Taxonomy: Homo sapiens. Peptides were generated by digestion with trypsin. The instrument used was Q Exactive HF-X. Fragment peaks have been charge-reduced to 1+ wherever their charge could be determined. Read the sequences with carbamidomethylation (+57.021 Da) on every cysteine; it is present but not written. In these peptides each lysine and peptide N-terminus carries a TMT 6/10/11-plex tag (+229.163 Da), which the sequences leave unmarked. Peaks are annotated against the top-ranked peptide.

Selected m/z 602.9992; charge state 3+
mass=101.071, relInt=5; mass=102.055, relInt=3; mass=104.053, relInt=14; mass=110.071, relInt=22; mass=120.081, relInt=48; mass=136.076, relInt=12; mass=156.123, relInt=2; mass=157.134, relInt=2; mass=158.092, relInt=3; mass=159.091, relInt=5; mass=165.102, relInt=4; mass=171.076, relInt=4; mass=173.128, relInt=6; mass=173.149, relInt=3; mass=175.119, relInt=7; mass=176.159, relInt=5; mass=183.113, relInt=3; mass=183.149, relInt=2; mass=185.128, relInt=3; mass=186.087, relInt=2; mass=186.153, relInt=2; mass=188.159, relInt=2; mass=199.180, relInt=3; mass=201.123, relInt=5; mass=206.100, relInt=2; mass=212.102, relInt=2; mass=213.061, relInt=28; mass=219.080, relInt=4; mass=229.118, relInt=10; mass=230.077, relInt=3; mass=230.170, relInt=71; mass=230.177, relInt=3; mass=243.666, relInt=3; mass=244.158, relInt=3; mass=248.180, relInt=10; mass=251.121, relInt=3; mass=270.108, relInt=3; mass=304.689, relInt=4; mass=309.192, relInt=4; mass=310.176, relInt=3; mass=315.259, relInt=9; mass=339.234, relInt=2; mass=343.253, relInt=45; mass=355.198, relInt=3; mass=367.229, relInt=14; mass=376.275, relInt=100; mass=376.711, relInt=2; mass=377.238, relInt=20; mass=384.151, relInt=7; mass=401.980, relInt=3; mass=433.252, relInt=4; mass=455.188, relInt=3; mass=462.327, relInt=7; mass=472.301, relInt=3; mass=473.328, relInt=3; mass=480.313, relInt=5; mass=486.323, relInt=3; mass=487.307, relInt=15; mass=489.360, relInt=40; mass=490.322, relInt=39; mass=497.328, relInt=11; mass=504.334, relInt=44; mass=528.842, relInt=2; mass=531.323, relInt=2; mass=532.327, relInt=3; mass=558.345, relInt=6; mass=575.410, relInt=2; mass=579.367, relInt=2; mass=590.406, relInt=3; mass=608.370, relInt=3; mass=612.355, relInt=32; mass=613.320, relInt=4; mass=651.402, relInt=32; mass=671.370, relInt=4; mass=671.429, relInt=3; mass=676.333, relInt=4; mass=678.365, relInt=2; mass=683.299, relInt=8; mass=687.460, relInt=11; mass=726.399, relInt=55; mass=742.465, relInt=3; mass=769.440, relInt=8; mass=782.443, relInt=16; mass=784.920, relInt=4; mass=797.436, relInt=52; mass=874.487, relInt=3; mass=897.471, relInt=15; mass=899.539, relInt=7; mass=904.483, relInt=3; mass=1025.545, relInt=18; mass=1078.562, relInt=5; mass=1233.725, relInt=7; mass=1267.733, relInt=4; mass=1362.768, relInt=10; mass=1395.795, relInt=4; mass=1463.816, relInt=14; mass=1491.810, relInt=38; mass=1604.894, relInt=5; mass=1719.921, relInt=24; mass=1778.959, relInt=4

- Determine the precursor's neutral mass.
  The neutral mass is 1805.976 Da, from (m/z − 1.00728) × 3.

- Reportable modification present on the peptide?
  No reportable modification.

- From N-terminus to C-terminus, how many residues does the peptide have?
  It contains 12 residues.

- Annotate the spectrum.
  376.275 (y1), 504.334 (y2), 651.402 (y3), 782.443 (y4), 897.471 (y5), 343.253 (b1), 497.328 (b3), 612.355 (b4), 726.399 (b5), 797.436 (b6), 1025.545 (b8), 486.323 (y2-H2O), 487.307 (y2-NH3), 244.158 (y2-NH3++), 315.259 (a1), 769.440 (a6), 157.134 (AL-CO internal), 158.092 (NA-CO internal), 185.128 (AL internal), 186.087 (NA internal), 201.123 (LD-CO internal), 229.118 (LD internal), 230.077 (DN internal), 270.108 (PGD internal), 384.151 (PGDN internal), 455.188 (PGDNA internal), 101.071 (immonium Q), 104.053 (immonium M), 120.081 (immonium F), 230.170 (whole tag)

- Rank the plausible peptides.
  {"LPGDNALDMFQK": "very high, 99%"}